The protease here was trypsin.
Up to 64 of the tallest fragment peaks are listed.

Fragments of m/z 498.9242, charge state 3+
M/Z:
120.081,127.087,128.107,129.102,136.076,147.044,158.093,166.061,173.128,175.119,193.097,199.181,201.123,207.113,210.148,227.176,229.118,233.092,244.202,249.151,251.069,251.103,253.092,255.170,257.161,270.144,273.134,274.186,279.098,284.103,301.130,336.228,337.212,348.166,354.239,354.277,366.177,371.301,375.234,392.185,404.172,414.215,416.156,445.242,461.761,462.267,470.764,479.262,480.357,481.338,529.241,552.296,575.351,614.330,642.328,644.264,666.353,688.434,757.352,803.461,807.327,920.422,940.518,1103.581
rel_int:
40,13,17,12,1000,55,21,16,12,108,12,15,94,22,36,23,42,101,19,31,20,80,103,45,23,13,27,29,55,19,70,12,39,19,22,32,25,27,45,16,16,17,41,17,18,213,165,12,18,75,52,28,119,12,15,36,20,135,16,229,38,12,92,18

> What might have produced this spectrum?
YDLYHDLLSTVR [0.99]

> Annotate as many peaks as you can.
175.119 [y1] | 274.186 [y2] | 375.234 [y3] | 462.267 [y4] | 575.351 [y5] | 688.434 [y6] | 803.461 [y7] | 940.518 [y8] | 470.764 [y8 2+] | 1103.581 [y9] | 552.296 [y9 2+] | 666.353 [y11 2+] | 279.098 [b2] | 392.185 [b3] | 807.327 [b6] | 404.172 [b6 2+] | 920.422 [b7] | 158.093 [y1-NH3] | 257.161 [y2-NH3] | 445.242 [y4-NH3] | 461.761 [y8-H2O 2+] | 251.103 [a2] | 173.128 [internal-LS-CO] | 199.181 [internal-LL-CO] | 201.123 [internal-LS] | 227.176 [internal-LL] | 229.118 [internal-DL] | 253.092 [internal-HD] | 273.134 [internal-YH-CO] | 301.130 [internal-YH] | 366.177 [internal-HDL] | 414.215 [internal-LYH] | 416.156 [internal-YHD] | 479.262 [internal-HDLL] | 529.241 [internal-DLYH] | 136.076 [imm(Y)]